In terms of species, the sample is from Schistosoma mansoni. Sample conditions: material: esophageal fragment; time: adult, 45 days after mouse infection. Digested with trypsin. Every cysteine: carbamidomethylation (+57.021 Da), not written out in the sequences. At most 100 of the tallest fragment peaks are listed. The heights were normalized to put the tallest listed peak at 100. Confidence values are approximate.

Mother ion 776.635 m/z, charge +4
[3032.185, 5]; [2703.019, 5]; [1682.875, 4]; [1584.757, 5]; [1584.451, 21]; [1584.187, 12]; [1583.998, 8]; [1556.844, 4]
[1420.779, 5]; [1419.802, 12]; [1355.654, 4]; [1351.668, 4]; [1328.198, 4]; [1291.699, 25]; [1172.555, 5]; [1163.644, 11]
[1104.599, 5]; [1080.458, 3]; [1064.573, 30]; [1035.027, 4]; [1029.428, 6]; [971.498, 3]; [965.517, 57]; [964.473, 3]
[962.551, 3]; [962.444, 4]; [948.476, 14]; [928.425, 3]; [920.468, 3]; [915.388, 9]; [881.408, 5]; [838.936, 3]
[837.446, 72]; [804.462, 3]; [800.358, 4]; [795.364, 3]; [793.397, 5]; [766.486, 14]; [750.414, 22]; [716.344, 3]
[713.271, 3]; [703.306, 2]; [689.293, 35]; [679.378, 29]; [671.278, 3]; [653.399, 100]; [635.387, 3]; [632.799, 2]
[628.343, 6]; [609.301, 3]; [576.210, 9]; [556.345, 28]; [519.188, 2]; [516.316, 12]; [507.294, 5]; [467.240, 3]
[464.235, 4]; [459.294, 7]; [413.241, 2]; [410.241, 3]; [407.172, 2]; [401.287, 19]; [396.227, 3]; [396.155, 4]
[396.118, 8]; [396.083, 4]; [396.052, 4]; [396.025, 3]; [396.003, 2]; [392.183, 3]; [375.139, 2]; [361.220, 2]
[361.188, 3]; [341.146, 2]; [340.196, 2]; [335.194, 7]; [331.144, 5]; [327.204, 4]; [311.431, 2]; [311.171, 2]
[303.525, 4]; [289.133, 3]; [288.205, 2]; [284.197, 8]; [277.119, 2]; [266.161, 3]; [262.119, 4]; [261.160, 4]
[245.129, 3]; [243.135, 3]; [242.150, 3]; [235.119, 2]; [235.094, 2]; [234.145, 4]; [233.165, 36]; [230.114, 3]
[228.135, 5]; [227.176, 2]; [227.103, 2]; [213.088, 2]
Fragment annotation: 213.088 [int DP], 227.103 [int PE], 227.176 [int II], 228.135 [int QV], 243.135 [int EI], 262.119 [int NF], 266.161 [int HK], 277.119 [int FE], 288.205 [y2], 289.133 [int CK], 327.204 [int QVV], 331.144 [b3], 340.196 [y5 2+], 341.146 [int PEN], 392.183 [int YDI], 401.287 [y3], 516.316 [y4], 519.188 [int CKDD], 671.278 [b6-H2O], 679.378 [y5], 689.293 [b6], 750.414 [y6], 837.446 [y7], 915.388 [b8], 948.476 [y8-NH3], 1029.428 [b9], 1064.573 [y9], 1163.644 [y10], 1291.699 [y11], 1419.802 [y12], 1556.844 [y13]
Proposed sequence: IGCKDDPENFEEIHKQVVQSAYDIIR (0.99)
Mods: only the fixed ones
Formula: C135H211N37O45S
Calculated monoisotopic mass: 3102.5080 Da
Explained intensity: 41%
Bonds covered: 15 of 25
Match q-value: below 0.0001
Stretches of unproven order: I1-C3, K4-D6, P7-E8, F10-I13, V18-Q19, I25-R26